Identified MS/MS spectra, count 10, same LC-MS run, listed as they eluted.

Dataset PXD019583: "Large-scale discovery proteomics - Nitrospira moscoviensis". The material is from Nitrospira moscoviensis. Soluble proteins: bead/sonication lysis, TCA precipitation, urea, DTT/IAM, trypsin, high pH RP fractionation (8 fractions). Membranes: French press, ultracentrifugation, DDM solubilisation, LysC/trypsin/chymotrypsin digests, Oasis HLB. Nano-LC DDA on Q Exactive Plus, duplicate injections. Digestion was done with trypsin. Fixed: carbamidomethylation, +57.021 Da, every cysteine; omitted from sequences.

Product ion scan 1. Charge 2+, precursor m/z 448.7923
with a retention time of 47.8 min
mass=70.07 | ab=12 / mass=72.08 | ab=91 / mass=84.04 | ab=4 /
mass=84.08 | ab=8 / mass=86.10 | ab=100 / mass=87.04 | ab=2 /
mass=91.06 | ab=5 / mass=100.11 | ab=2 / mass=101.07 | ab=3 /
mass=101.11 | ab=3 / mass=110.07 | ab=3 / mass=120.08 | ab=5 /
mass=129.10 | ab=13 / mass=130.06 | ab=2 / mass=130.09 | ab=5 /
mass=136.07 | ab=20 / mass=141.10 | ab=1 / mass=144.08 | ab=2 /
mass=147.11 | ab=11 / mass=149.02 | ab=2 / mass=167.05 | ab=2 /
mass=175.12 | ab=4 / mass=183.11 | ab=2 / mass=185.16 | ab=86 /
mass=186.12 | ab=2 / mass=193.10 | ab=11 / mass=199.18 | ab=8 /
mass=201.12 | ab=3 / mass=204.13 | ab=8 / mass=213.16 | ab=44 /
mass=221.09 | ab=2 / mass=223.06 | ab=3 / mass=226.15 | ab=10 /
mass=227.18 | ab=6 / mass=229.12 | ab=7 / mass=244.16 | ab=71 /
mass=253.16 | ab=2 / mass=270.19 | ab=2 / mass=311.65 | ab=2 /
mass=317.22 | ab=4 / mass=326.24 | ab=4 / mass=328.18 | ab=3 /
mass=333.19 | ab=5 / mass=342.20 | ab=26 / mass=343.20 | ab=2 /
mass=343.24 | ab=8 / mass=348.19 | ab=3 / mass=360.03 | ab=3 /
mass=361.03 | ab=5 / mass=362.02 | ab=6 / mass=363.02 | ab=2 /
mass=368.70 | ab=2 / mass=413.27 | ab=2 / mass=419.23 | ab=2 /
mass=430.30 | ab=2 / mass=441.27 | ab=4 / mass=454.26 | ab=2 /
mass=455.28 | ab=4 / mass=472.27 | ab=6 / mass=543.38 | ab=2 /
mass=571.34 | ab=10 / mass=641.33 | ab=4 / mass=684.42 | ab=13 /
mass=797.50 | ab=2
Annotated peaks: y1 = 147.11, y2 = 244.16, y3 = 343.24, y4 = 472.27, y5 = 571.34, y6 = 684.42, b2 = 213.16, b3 = 326.24, y1-18 = 129.10, y1-17 = 130.09, y2-18 = 226.15, y4-18 = 454.26, a2 = 185.16, int(LL-28) = 199.18, int(VE-28) = 201.12, int(LL) = 227.18, int(VE) = 229.12, int(VEV) = 328.18, int(LVE) = 342.20, int(LVEV) = 441.27, int(LLVE) = 455.28, imm(P) = 70.07, imm(V) = 72.08, imm(E-18) = 84.04, imm(K-17) = 84.08, imm(L/I) = 86.10, imm(K) = 101.11
Peptide call: VLLVEVPK - 0.99
Modifications: none | Matched intensity: 81% | Protein: Putative Zn-dependent peptidase, M16 family (NITMOv2_4176, A0A0K2GHZ8) | Species: Nitrospira moscoviensis
Apparently also in the isolation window: LRQQDYLLLGK (3+), giving y2 = 204.13, b2 = 270.19, y3 = 317.22, y4 = 430.30, y5 = 543.38, b5 = 641.33

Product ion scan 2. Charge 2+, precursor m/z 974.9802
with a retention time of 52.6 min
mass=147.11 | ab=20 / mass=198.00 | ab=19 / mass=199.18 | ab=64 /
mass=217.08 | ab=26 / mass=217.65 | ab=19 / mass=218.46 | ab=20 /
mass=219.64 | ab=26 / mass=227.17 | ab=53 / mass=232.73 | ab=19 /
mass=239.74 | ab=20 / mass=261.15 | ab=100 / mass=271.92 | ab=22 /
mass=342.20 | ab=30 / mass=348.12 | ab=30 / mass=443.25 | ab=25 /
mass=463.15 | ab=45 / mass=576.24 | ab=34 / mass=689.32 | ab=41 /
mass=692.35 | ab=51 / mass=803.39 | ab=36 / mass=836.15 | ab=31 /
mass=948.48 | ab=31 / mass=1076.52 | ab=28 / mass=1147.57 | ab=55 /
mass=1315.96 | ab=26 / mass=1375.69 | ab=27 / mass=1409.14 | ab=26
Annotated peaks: y1 = 147.11, y2 = 261.15, y7 = 692.35, y9 = 948.48, y10 = 1076.52, y11 = 1147.57, y13 = 1375.69, b2 = 227.17, b3 = 342.20, b4 = 443.25, b6 = 689.32, y8-17 = 803.39, a2 = 199.18, int(DT) = 217.08, int(DTM) = 348.12, int(DTMD) = 463.15
Peptide call: IIDTMDLAQQQGSSTVNK - 0.99
Modifications: none | Matched intensity: 71% | Protein: sulfate adenylyltransferase (cysNC, A0A0K2G723) | Species: Nitrospira moscoviensis

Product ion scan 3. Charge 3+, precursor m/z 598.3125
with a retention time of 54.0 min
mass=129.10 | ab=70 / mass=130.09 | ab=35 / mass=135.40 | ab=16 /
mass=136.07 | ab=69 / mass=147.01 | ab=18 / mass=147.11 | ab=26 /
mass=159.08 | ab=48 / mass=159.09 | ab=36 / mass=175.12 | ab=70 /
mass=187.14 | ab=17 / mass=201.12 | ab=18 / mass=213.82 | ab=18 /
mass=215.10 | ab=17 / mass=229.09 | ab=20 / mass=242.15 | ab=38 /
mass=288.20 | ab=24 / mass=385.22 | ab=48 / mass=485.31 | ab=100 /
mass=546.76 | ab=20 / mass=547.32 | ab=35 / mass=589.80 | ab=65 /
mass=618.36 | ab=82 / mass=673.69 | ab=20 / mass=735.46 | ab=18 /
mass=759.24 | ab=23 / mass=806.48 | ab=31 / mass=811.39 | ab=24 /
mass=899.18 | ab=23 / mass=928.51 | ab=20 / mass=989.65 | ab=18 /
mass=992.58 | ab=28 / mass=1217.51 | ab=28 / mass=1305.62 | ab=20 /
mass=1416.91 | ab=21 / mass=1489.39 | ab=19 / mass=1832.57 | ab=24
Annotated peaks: y1 = 147.11, y4 = 485.31, y6 = 735.46, y7 = 806.48, y8 = 992.58, b2 = 159.08, y1-18 = 129.10, y1-17 = 130.09, imm(W) = 159.09
Peptide call: TGTQVDAQWAIHPQLK - 0.90
Modifications: none | Matched intensity: 32% | Protein: Uncharacterized protein (NITMOv2_0040, A0A0K2G6L0) | Species: Nitrospira moscoviensis

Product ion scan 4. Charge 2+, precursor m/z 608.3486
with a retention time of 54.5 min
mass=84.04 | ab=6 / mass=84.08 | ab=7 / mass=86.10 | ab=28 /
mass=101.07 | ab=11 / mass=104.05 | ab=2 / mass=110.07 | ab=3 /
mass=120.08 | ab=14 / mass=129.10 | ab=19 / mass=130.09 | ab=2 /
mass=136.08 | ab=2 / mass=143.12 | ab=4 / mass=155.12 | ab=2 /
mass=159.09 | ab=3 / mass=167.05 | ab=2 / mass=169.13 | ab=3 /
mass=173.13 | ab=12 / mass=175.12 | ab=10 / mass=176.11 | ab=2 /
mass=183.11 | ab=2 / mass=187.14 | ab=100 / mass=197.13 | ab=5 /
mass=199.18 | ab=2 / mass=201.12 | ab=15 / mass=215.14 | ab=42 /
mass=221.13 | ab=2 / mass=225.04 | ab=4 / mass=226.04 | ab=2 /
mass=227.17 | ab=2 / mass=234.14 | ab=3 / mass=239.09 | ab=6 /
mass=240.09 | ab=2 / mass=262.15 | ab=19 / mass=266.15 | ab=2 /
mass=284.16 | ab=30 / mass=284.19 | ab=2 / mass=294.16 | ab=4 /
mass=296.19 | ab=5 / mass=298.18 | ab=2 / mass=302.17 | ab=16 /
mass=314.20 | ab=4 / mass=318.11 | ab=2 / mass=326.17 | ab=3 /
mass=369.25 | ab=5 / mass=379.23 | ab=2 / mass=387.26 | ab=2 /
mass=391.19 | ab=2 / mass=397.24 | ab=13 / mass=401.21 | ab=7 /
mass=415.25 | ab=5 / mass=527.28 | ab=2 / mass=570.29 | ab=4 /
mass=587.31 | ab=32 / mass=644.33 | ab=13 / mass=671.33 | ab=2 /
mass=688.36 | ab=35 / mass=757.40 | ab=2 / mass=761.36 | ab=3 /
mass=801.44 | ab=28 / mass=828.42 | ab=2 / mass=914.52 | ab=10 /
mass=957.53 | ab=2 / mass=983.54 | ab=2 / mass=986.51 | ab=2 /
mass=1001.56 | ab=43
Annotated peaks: y1 = 175.12, y2 = 262.15, y3 = 391.19, y5 = 587.31, y5(2+) = 294.16, y6 = 688.36, y7 = 801.44, y8 = 914.52, y9 = 1001.56, b2 = 215.14, b3 = 302.17, b4 = 415.25, y5-17 = 570.29, y6-17 = 671.33, y9-18 = 983.54, b2-18 = 197.13, b3-18 = 284.16, b4-18 = 397.24, a2 = 187.14, a4 = 387.26, int(LS-28) = 173.13, int(LS-18) = 183.11, int(LI-28) = 199.18, int(LS) = 201.12, int(LI) = 227.17, int(LSL-18) = 296.19, int(TPV) = 298.18, int(LSL) = 314.20, int(PVE) = 326.17, imm(E-18) = 84.04, imm(L/I) = 86.10
Peptide call: TLSLITPVESR - 0.99
Modifications: none | Matched intensity: 77% | Protein: Putative Fe-S oxidoreductase (NITMOv2_4340, A0A0K2GIF4) | Species: Nitrospira moscoviensis

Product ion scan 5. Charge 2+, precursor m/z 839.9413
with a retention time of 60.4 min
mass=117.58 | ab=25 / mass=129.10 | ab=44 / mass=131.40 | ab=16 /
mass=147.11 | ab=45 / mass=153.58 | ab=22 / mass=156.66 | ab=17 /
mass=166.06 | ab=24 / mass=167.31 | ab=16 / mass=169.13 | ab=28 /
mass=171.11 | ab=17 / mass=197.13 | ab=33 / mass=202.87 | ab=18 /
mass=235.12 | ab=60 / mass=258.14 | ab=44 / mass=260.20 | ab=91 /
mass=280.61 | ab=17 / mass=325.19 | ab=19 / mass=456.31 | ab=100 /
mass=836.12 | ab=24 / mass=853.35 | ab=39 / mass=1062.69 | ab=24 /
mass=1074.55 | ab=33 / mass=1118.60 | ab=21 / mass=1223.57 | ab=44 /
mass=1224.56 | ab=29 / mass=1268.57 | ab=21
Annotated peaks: y1 = 147.11, y2 = 260.20, y4 = 456.31, y10 = 1074.55, b2 = 171.11, b3 = 258.14, b12 = 1223.57, y1-18 = 129.10, int(PV-28) = 169.13, int(PV) = 197.13, int(PH) = 235.12
Peptide call: IGSLPHSFPDGDPVLK - 0.90
Modifications: none | Matched intensity: 62% | Protein: Cytochrome c-552/4 domain-containing protein (NITMOv2_3615, A0A0K2GHB7) | Species: Nitrospira moscoviensis

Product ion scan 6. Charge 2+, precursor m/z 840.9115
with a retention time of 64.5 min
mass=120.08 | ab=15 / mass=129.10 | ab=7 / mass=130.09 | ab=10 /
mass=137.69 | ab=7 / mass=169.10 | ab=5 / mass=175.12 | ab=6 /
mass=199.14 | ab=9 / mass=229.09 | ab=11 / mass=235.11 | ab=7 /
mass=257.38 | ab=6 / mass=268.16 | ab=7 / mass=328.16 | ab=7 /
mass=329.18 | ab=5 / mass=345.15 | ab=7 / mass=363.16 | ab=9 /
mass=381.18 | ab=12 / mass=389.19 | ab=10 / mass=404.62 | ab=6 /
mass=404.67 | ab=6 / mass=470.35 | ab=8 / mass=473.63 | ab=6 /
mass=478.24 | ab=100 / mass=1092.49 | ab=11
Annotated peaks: y4 = 381.18, y5 = 478.24, y11 = 1092.49, b2 = 235.11, b3 = 363.16, b3-18 = 345.15, int(SQI) = 329.18, int(PPGH) = 389.19, imm(F) = 120.08
Peptide call: FSQILSSVEPDPPGHA - 0.90
Modifications: none | Matched intensity: 63% | Protein: Uncharacterized protein (NITMOv2_0040, A0A0K2G6L0) | Species: Nitrospira moscoviensis

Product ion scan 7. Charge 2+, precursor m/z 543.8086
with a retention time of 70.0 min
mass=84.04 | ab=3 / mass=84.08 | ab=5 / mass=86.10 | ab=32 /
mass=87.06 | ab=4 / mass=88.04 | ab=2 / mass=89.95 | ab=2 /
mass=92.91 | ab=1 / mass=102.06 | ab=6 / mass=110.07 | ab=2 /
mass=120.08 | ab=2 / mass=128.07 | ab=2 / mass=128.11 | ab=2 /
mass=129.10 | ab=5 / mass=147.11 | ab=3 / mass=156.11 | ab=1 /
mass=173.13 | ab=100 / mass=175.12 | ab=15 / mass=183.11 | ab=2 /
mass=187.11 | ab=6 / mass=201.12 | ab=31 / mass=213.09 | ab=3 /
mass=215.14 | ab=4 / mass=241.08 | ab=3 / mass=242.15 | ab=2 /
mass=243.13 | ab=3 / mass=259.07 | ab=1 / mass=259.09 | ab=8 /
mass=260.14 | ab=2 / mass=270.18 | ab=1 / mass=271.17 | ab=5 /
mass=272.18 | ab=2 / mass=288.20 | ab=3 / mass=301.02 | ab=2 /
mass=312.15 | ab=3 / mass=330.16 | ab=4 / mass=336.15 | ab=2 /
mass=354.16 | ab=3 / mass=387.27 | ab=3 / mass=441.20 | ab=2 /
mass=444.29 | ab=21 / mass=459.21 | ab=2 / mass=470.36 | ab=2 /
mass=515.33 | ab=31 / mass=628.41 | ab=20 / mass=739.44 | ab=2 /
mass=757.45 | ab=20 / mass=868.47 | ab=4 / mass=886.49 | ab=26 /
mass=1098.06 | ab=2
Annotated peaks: y1 = 175.12, y2 = 288.20, y3 = 387.27, y4 = 444.29, y5 = 515.33, y6 = 628.41, y7 = 757.45, y8 = 886.49, b2 = 201.12, b3 = 330.16, b4 = 459.21, y2-17 = 271.17, y7-18 = 739.44, b2-18 = 183.11, b3-18 = 312.15, b4-18 = 441.20, a2 = 173.13, int(LE-28) = 215.14, int(EE-18) = 241.08, int(LAG) = 242.15, int(LE) = 243.13, int(EE) = 259.09, int(GVL) = 270.18, imm(E-18) = 84.04, imm(L/I) = 86.10, imm(E) = 102.06
Peptide call: SLEELAGVLR - 0.99
Modifications: none | Matched intensity: 86% | Protein: Uncharacterized protein (NITMOv2_4807, A0A0K2GJP3) | Species: Nitrospira moscoviensis

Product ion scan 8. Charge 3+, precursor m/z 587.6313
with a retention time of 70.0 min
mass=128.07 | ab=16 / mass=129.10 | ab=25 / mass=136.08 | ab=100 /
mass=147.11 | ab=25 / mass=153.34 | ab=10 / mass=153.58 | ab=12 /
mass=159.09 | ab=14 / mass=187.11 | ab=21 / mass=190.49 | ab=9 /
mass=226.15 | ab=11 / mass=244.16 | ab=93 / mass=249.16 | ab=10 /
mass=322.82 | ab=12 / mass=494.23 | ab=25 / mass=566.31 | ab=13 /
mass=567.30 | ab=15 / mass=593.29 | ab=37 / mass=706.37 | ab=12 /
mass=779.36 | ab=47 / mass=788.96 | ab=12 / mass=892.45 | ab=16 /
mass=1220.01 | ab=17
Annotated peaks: y1 = 147.11, y2 = 244.16, y5 = 593.29, y6 = 706.37, b5 = 494.23, b8 = 779.36, b9 = 892.45, y1-18 = 129.10, y2-18 = 226.15, imm(Y) = 136.08
Peptide call: LGDHAVADIYIFSDPK - 0.90
Modifications: none | Matched intensity: 71% | Protein: Uncharacterized protein (NITMOv2_1109, A0A0K2G9C6) | Species: Nitrospira moscoviensis

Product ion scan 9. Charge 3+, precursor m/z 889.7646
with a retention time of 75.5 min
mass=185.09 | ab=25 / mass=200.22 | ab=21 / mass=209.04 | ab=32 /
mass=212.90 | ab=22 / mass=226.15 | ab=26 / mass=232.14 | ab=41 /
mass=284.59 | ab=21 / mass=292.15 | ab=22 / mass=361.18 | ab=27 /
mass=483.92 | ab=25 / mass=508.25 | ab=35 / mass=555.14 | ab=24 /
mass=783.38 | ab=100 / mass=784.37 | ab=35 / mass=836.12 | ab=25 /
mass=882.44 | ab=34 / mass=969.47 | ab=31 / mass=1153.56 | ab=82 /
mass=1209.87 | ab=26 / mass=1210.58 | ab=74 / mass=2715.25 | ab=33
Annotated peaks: y2 = 232.14, y3 = 361.18, y4 = 508.25, y6 = 783.38, y7 = 882.44, y8 = 969.47, y10 = 1153.56, y11 = 1210.58, int(PS) = 185.09
Peptide call: KSEQPLSLSAEEGTGPSSVFQFEGR - 0.90
Modifications: none | Matched intensity: 59% | Protein: YhdP central domain-containing protein (NITMOv2_3250, A0A0K2GFA7) | Species: Nitrospira moscoviensis

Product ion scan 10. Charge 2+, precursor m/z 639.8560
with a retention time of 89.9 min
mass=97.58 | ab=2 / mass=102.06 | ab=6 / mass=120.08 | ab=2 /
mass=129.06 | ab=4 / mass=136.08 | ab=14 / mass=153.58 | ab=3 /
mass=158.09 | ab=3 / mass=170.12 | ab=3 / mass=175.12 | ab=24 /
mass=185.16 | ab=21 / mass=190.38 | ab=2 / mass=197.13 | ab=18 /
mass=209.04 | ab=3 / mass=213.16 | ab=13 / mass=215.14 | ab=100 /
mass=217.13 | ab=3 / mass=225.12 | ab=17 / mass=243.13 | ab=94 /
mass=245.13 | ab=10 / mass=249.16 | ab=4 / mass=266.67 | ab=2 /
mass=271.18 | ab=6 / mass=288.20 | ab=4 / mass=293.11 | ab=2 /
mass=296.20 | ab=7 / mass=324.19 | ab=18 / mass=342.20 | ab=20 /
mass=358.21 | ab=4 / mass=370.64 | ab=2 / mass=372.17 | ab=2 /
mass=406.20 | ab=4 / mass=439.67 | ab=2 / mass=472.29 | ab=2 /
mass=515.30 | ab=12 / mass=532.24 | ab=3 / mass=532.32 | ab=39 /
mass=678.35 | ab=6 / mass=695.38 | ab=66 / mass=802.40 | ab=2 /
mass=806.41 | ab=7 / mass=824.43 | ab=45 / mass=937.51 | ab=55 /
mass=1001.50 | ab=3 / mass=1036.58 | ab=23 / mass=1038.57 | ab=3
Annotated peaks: y1 = 175.12, y2 = 288.20, y4 = 532.32, y5 = 695.38, y6 = 824.43, y7 = 937.51, y8 = 1036.58, b2 = 243.13, b3 = 342.20, y1-17 = 158.09, y2-17 = 271.18, y4-17 = 515.30, y5-17 = 678.35, b2-18 = 225.12, b3-18 = 324.19, a1 = 102.06, a2 = 215.14, int(LV-28) = 185.16, int(LV) = 213.16, int(PF-28) = 217.13, int(PF) = 245.13, int(EY) = 293.11, int(PFL) = 358.21, int(LEY) = 406.20, imm(F) = 120.08, imm(Y) = 136.08
Peptide call: ELVLEYPFLR - 0.99
Modifications: none | Matched intensity: 89% | Protein: PIN domain-containing protein (NITMOv2_3173, A0A0K2GG26) | Species: Nitrospira moscoviensis